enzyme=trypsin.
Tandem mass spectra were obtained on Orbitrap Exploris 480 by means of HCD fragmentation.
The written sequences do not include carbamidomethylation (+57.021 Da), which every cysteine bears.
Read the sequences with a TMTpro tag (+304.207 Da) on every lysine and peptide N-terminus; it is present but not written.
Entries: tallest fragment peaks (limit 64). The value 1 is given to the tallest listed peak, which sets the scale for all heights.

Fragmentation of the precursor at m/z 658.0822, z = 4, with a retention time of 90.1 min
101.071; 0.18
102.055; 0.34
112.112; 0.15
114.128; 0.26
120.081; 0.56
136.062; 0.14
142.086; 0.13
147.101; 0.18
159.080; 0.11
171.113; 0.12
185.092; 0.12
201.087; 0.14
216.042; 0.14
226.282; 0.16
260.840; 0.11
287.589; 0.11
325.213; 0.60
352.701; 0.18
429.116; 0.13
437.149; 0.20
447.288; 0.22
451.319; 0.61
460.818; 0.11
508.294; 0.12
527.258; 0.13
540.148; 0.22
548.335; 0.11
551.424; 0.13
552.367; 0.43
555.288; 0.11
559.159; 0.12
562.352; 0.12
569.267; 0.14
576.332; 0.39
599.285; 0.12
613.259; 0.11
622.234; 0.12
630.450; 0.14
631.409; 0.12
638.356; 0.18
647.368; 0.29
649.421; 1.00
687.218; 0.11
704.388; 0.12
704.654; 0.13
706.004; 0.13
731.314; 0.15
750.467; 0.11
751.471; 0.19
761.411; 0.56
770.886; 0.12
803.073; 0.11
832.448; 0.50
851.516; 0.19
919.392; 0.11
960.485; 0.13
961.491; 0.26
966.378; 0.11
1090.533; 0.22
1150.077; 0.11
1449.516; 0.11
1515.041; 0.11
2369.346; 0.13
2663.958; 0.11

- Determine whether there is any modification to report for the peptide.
  Yes, the peptide has phosphorylation on Y11.

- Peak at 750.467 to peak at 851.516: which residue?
  Spacing 101.049 -> threonine (T), residue mass 101.048.

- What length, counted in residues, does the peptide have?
  19 amino acid residues.

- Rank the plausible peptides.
  AAEAGGAEEQY[Phospho]GFLTTPTK (high)

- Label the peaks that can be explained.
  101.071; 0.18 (imm Q)
102.055; 0.34 (imm E)
112.112; 0.15 (none)
114.128; 0.26 (none)
120.081; 0.56 (imm F)
136.062; 0.14 (none)
142.086; 0.13 (none)
147.101; 0.18 (none)
159.080; 0.11 (none)
171.113; 0.12 (none)
185.092; 0.12 (none)
201.087; 0.14 (int AE)
216.042; 0.14 (imm Y(ph))
226.282; 0.16 (none)
260.840; 0.11 (none)
287.589; 0.11 (none)
325.213; 0.60 (y3++)
352.701; 0.18 (none)
429.116; 0.13 (int QY[Phospho]G)
437.149; 0.20 (none)
447.288; 0.22 (b2+)
451.319; 0.61 (y1+)
460.818; 0.11 (none)
508.294; 0.12 (none)
527.258; 0.13 (none)
540.148; 0.22 (none)
548.335; 0.11 (a3+)
551.424; 0.13 (none)
552.367; 0.43 (y2+)
555.288; 0.11 (none)
559.159; 0.12 (none)
562.352; 0.12 (none)
569.267; 0.14 (none)
576.332; 0.39 (b3+)
599.285; 0.12 (none)
613.259; 0.11 (none)
622.234; 0.12 (none)
630.450; 0.14 (none)
631.409; 0.12 (y3-H2O+)
638.356; 0.18 (none)
647.368; 0.29 (b4+)
649.421; 1.00 (y3+)
687.218; 0.11 (none)
704.388; 0.12 (b5+)
704.654; 0.13 (none)
706.004; 0.13 (none)
731.314; 0.15 (none)
750.467; 0.11 (y4+)
751.471; 0.19 (none)
761.411; 0.56 (b6+)
770.886; 0.12 (none)
803.073; 0.11 (none)
832.448; 0.50 (b7+)
851.516; 0.19 (y5+)
919.392; 0.11 (none)
960.485; 0.13 (none)
961.491; 0.26 (b8+)
966.378; 0.11 (none)
1090.533; 0.22 (b9+)
1150.077; 0.11 (none)
1449.516; 0.11 (none)
1515.041; 0.11 (none)
2369.346; 0.13 (none)
2663.958; 0.11 (none)

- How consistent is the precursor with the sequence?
  The calculated m/z comes out at 658.0815, for an error of +1.0 ppm.

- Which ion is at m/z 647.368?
  The peak at m/z 647.368 comes from b4+, that is, the first 4 residues (AAEA), charge 1+.

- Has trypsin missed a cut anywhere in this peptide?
  No site was missed.